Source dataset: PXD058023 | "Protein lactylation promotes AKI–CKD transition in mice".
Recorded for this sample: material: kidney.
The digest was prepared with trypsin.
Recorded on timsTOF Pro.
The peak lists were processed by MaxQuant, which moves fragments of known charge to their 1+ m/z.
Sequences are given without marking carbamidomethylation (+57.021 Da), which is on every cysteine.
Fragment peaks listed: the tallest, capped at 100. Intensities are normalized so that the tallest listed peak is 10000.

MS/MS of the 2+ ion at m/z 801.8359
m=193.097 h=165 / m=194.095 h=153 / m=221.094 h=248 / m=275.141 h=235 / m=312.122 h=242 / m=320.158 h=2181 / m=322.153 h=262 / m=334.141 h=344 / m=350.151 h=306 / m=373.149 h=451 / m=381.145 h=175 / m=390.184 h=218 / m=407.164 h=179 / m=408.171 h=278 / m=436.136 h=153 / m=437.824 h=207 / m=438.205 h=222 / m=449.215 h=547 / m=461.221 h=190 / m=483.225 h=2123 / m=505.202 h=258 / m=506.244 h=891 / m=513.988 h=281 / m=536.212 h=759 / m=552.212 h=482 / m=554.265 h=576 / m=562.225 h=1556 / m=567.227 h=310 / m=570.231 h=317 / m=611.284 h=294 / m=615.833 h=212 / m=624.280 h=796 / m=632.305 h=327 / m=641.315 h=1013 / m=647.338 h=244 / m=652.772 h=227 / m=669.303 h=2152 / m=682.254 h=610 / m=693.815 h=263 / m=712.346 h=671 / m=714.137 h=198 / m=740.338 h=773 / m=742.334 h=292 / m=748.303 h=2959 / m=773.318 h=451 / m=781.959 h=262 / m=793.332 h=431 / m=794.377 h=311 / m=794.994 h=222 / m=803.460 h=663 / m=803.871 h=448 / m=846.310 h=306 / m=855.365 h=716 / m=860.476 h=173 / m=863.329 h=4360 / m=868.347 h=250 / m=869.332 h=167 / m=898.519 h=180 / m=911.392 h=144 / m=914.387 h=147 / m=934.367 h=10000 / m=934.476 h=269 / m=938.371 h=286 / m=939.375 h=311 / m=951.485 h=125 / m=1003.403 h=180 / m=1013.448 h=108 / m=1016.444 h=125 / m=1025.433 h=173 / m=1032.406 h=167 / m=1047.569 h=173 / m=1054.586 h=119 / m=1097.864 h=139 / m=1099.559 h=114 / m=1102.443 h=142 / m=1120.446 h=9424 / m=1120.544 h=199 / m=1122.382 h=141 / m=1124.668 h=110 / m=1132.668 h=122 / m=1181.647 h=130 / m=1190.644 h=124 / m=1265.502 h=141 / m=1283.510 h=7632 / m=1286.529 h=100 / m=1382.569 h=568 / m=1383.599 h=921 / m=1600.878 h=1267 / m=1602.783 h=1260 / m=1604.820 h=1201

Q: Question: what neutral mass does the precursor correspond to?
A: 1601.657 Da = 2 × (m/z − 1.00728).

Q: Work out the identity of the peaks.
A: y4 = 505.202, y5 +G = 562.225, y6 +W = 748.303, y7 +D = 863.329, y8 +A = 934.367, y9 +W = 1120.446, y10 +Y = 1283.510, y11 +V = 1382.569, y12 2+ +Y = 773.318, b2 +GY = 221.094, b3 +V = 320.158, b4 +Y = 483.225, b5 +W = 669.303, b6 +A = 740.338, b7 +D = 855.365, y9-H2O = 1102.443, y10-H2O = 1265.502, a2 = 193.097, a6 = 712.346, int YW-CO = 322.153, int YW = 350.151, int WAD = 373.149, int VYW = 449.215, int YWAD = 536.212

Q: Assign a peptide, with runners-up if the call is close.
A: GYVYWADWGDHAY - 0.99

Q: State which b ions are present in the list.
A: b2, b3, b4, b5, b6 and b7.